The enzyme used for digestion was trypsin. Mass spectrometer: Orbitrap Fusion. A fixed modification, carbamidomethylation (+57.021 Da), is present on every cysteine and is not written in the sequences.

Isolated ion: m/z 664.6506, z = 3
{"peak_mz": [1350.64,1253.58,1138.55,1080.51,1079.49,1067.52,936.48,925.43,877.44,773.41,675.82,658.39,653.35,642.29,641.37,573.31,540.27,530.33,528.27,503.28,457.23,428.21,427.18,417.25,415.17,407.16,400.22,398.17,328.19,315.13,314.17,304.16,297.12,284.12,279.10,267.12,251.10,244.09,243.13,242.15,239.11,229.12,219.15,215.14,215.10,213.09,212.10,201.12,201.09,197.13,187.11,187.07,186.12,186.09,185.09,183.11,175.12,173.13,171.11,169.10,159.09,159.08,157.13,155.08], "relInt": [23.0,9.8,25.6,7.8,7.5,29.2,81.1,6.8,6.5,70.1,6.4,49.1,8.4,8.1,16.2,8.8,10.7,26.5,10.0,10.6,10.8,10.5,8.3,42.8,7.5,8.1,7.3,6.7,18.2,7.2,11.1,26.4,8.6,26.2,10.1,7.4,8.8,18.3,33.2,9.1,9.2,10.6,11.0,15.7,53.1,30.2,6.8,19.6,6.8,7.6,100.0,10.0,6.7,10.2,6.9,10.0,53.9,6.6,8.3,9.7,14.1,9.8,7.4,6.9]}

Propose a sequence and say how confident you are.
DVIEANPDAMYDQILER
Estimated probability: 0.99

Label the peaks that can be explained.
y1 = 175.12, y2 = 304.16, y3 = 417.25, y4 = 530.33, y5 = 658.39, y6 = 773.41, y7 = 936.48, y8 = 1067.52, y9 = 1138.55, y10 = 1253.58, y11 = 1350.64, y11²⁺ = 675.82, b2 = 215.10, b3 = 328.19, b4 = 457.23, b5 = 528.27, b9 = 925.43, y3-NH3 = 400.22, y5-NH3 = 641.37, a2 = 187.11, int. DA-CO = 159.08, int. PD-CO = 185.09, int. AN = 186.09, int. DA = 187.07, int. EA = 201.09, int. NP = 212.10, int. PD = 213.09, int. IE-CO = 215.14, int. QI = 242.15, int. IE = 243.13, int. DQ = 244.09, int. YD-CO = 251.10, int. YD = 279.10, int. PDA = 284.12, int. IEA = 314.17, int. ANPD = 398.17, int. YDQ = 407.16, int. PDAM = 415.17, int. IEAN = 428.21

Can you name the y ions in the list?
y1, y2, y3, y4, y5, y6, y7, y8, y9, y10 and y11.

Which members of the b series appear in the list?
b2, b3, b4, b5 and b9.

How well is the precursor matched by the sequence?
Referenced to the computed m/z of 664.6508, the error is -0.3 ppm.